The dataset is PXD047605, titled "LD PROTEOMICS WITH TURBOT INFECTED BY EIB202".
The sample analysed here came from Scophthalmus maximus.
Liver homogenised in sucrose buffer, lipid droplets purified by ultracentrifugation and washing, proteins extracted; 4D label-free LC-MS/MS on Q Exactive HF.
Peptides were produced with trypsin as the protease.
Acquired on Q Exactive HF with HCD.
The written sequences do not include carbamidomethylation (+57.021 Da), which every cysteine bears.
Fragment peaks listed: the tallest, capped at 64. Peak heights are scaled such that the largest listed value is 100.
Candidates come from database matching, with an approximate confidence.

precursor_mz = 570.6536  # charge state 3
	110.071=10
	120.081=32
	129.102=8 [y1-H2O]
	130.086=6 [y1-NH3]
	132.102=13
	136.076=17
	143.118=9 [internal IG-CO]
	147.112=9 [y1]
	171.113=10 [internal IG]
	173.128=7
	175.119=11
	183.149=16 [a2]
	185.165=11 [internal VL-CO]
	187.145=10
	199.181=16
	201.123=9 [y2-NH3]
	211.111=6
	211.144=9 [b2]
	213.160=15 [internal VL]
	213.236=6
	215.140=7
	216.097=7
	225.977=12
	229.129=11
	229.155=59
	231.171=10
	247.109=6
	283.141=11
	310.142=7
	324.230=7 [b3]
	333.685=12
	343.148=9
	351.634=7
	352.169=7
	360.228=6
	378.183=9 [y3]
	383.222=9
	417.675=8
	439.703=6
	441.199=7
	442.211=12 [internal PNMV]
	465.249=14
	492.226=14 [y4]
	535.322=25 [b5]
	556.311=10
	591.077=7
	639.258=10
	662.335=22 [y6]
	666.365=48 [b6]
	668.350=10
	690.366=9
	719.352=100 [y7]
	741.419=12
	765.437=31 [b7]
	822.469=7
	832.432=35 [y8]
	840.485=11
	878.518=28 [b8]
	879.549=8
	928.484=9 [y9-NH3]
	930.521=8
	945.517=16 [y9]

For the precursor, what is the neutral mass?
Taking the proton mass 1.00728 off the m/z and then multiplying by 3 gives 1708.939 Da.

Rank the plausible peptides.
PLLPNMVLIGGINCAK (99%)

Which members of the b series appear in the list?
b2, b3, b5, b6, b7 and b8.

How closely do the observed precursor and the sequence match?
Expected m/z 570.6529; deviation +1.3 ppm.

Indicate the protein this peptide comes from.
UDP-glucuronosyltransferase (SMAX5B_006736, A0A2U9CAT2), residues 266 to 281 (shared; other genes: 1).